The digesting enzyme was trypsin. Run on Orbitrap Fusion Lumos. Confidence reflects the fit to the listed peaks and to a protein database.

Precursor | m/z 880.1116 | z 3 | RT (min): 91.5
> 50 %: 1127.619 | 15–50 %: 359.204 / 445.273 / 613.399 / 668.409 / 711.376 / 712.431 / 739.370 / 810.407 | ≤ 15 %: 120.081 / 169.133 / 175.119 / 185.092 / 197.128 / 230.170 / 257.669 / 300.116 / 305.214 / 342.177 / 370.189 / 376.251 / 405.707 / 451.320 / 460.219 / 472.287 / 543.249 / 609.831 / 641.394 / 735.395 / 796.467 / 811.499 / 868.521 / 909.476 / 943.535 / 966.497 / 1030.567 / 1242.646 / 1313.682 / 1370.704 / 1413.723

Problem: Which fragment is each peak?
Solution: 175.119 y1 +R | 359.204 y3 +PS | 472.287 y4 +L | 668.409 y6 +PV | 796.467 y7 +Q | 943.535 y8 +F | 1030.567 y9 +S | 1127.619 y10 +P | 1242.646 y11 +D | 1313.682 y12 +A | 1370.704 y13 +G | 376.251 b1 +[TMTpro]-A | 543.249 b2 +S[Phospho] | 739.370 b4 +PV | 810.407 b5 +A | 909.476 b6 +V | 966.497 b7 +G | 342.177 y3-NH3 | 445.273 b2-H3PO4 | 641.394 b4-H3PO4 | 712.431 b5-H3PO4 | 811.499 b6-H3PO4 | 868.521 b7-H3PO4 | 1413.723 b14-H3PO4 | 711.376 a4 | 169.133 int PV-CO | 185.092 int PS | 197.128 int PV | 460.219 int PSFQ | 120.081 F immonium | 305.214 cleaved tag

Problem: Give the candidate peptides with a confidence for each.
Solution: [TMTpro]-AS[Phospho]PVAVGSSGAGADPSFQPVLPSR, firm, 99%

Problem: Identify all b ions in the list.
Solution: b1, b2, b4, b5, b6 and b7.